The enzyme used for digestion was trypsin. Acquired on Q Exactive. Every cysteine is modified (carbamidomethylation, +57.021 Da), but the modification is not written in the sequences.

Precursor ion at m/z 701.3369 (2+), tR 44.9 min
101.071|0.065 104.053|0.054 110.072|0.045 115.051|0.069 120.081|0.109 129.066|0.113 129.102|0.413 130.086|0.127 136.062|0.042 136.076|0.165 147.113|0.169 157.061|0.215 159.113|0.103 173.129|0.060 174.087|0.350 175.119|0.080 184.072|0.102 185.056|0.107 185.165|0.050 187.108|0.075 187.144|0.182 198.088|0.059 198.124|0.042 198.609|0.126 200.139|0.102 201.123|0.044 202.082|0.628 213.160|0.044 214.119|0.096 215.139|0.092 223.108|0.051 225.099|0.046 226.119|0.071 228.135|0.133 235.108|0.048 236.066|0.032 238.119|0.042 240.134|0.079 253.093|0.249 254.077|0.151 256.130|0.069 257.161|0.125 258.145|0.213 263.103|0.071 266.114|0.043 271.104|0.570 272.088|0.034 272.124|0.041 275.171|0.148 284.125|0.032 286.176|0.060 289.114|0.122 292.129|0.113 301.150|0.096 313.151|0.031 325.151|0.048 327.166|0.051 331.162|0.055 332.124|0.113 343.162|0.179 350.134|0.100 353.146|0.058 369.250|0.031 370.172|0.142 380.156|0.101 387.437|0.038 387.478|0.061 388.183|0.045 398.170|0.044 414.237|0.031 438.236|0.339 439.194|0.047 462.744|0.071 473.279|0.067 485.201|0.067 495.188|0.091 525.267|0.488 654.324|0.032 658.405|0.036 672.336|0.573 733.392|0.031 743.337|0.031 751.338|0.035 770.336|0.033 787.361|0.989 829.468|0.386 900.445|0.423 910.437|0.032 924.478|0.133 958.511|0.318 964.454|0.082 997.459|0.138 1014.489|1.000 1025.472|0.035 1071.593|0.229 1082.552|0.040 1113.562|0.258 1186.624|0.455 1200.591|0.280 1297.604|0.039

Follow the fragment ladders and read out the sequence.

At charge 2+, a precursor m/z of 701.3369 gives a neutral mass of 1400.659 Da.

y series from the C-terminal end, starting value H2O + H+ (19.018):
y1 147.113: +128.095 = K
y2 275.171: +128.058 = Q
y3 438.236: +163.065 = Y
y4 525.267: +87.031 = S
y5 672.336: +147.069 = F
y6 787.361: +115.025 = D
y7 900.445: +113.084 = L/I
y8 1014.489: +114.044 = N
y9 1113.562: +99.073 = V
y10 1200.591: +87.029 = S
Step from the last y ion to MH+: 201.08 = a gap that may be N + S (this step gives no order)

The b-ion series, read from the N-terminus, with a start of 1.007 (one proton):
b2 202.082: +201.075 = a gap that may be N + S (this step gives no order)
b3 289.114: +87.032 = S
b4 388.183: +99.069 = V

Result: [201.075 Da]SVNLDFSYQK, incomplete where a mass is shown. L = Leu or Ile.

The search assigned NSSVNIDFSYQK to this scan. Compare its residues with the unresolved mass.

The gap of 201.075 is NS, calculated 201.075.
Peptide mass: 1400.657 Da (calculated).

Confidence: 99%
Fragment assignments: 147.113 (y1), 275.171 (y2), 438.236 (y3), 525.267 (y4), 672.336 (y5), 787.361 (y6), 900.445 (y7), 1014.489 (y8), 1113.562 (y9), 1200.591 (y10), 202.082 (b2), 289.114 (b3), 388.183 (b4), 129.102 (y1-H2O), 130.086 (y1-NH3), 257.161 (y2-H2O), 258.145 (y2-NH3), 654.324 (y5-H2O), 770.336 (y6-NH3), 997.459 (y8-NH3), 184.072 (b2-H2O), 185.056 (b2-NH3), 271.104 (b3-H2O), 272.088 (b3-NH3), 370.172 (b4-H2O), 485.201 (b5-NH3), 174.087 (a2), 159.113 (int SV-CO), 187.108 (int SV), 200.139 (int NI-CO), 214.119 (int VN), 228.135 (int NI), 235.108 (int FS), 263.103 (int DF), 292.129 (int YQ), 301.150 (int SVN), 332.124 (int DFS-H2O), 343.162 (int NID), 350.134 (int DFS), 398.170 (int FSY), 414.237 (int SVNI), 101.071 (Q immonium), 120.081 (F immonium), 136.076 (Y immonium)